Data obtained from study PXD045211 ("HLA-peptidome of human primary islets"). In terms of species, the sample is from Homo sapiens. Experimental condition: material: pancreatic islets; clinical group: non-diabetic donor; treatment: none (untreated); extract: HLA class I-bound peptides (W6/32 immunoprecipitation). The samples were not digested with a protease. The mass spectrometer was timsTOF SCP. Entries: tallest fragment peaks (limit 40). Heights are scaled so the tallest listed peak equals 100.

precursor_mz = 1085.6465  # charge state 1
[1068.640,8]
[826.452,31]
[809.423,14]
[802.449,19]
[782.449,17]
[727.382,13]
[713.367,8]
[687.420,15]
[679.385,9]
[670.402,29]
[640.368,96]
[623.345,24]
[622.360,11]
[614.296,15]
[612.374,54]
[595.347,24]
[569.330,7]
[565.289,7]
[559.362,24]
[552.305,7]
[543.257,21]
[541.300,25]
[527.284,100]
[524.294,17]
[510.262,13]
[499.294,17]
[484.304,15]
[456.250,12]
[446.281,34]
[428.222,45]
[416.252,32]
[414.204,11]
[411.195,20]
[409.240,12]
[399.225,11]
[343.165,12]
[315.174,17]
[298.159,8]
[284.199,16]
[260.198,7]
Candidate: ALVDQLWKL 99%
Mods: none
Monoisotopic mass: 1084.6281 Da
Error: +10.3 ppm
Matched intensity: 61%
Cleavages seen: 5 of 8
From protein: Transcription initiation factor TFIID subunit 2 (TAF2, Q6P1X5)
Protein positions: 948-956
Organism: Homo sapiens
Precursor neutral mass: 1084.639 Da
Order not shown by the fragments: A1-V3, K8-L9
Ion assignments: 527.284 = b5, 640.368 = b6, 612.374 = a6, 446.281 = y3, 826.452 = b7, 623.345 = b6-NH3, 559.362 = y4, 543.257 = internal-DQLW, 802.449 = y6, 499.294 = a5, 284.199 = b3, 687.420 = y5, 809.423 = b7-NH3, 510.262 = b5-NH3, 456.250 = internal-LVDQ, 343.165 = internal-VDQ, 622.360 = b6-H2O, 399.225 = b4, 260.198 = y2